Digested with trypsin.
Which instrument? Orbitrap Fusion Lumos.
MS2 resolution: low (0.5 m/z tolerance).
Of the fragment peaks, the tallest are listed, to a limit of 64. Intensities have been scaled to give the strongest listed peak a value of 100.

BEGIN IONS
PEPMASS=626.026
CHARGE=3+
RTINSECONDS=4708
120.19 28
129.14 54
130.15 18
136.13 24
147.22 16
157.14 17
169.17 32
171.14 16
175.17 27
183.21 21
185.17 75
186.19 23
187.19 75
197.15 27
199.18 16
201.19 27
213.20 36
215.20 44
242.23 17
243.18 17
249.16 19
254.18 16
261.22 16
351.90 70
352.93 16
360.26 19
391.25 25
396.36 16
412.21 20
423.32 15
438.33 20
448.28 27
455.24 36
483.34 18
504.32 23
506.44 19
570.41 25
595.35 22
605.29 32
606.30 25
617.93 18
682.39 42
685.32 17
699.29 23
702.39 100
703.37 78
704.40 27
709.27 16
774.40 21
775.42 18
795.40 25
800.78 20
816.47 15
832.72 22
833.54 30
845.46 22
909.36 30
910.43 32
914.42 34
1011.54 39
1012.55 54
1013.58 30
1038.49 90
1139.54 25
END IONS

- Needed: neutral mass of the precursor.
  It is 1875.056 Da, since (m/z − 1.00728) × 3 gives that value.

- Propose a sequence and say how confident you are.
  VLM(ox)TYLKPVLPTLSER
P(correct): 99%
Close rivals: nothing close

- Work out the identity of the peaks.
  imm Y = 136.13 | y(1)-H2O = 157.14 | y(1) = 175.17 | a(2) = 185.17 | b(2) = 213.20 | y(6)++ = 351.90 | b(3) = 360.26 | y(3) = 391.25 | y(4) = 504.32 | y(9)++ or y(13)+++ = 506.44 | y(10)++ = 570.41 | y(5) = 605.29 | y(6)-NH3 = 685.32 | y(6) = 702.39 | y(14)++ = 832.72 | y(8) = 914.42 | y(9) = 1011.54 | y(10) = 1139.54

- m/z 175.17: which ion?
  What appears at m/z 175.17 is y(1), namely the last residue (R), charge 1+.

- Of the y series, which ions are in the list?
  y1, y3, y4, y5, y6, y8, y9, y10 and y14.